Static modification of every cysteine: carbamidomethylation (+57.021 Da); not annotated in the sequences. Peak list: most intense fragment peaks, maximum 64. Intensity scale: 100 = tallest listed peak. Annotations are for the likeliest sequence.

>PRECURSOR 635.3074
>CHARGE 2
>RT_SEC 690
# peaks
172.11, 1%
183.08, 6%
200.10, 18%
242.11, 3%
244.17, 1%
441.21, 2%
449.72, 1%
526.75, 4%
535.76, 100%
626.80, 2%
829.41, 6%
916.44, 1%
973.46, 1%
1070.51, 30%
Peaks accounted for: 172.11 -> a2, 183.08 -> b2-NH3, 200.10 -> b2, 242.11 -> int PGS, 244.17 -> y2, 441.21 -> b5, 449.72 -> y9-H2O^2, 526.75 -> y11-H2O^2, 535.76 -> y11^2, 626.80 -> precursor-NH3^2, 829.41 -> y8, 916.44 -> y9, 973.46 -> y10, 1070.51 -> y11
Leading candidate: AQPGSPESSGQPK
Certainty: good, 90%
Not ruled out: none close
Calculated monoisotopic mass: 1268.5997 Da
Error: +0.4 ppm
Share of listed intensity explained: 100%
Backbone bonds with an ion: 5 of 12

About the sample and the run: Sample details: run type: standard. Fragment ions were generated by HCD. No biological sample was used; the peptides were synthesised.